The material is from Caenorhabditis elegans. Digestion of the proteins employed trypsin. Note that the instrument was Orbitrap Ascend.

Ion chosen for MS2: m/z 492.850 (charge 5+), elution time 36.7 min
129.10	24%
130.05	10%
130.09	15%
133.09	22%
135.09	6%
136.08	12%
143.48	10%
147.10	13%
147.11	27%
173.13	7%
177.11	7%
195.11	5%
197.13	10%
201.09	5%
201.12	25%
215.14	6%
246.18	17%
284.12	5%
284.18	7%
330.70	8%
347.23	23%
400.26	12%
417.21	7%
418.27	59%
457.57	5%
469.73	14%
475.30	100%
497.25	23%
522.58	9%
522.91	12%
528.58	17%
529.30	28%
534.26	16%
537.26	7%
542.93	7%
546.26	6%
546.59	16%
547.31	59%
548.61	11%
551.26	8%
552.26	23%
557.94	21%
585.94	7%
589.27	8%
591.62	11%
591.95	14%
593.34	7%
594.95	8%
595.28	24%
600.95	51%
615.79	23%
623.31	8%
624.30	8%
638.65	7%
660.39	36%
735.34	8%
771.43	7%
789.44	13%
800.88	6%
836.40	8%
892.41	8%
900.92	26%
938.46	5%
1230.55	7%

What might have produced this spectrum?
* DLKVHSEEYEKNQAEIEATVK - secure

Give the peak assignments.
129.10 [y1-H2O+] | 130.09 [y1-NH3+] | 136.08 [Y immonium] | 147.11 [y1+] | 201.09 [AE internal] | 201.12 [a2+] | 246.18 [y2+] | 330.70 [y6++] | 347.23 [y3+] | 400.26 [y4-H2O+] | 418.27 [y4+] | 469.73 [b8++] | 529.30 [y5-H2O+] | 534.26 [b13+++] | 547.31 [y5+] | 551.26 [b9++] | 557.94 [b14+++] | 593.34 [b5+] | 600.95 [b15+++] | 615.79 [b10++] | 638.65 [b16+++] | 660.39 [y6+] | 771.43 [y7-H2O+] | 789.44 [y7+] | 800.88 [b13++] | 836.40 [b14++] | 892.41 [b15-NH3++] | 900.92 [b15++] | 938.46 [b8+] | 1230.55 [b10+]

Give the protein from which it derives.
Mitotic chromosome and X-chromosome-associated protein mix-1 (mix-1, Q09591), residues 759 to 779.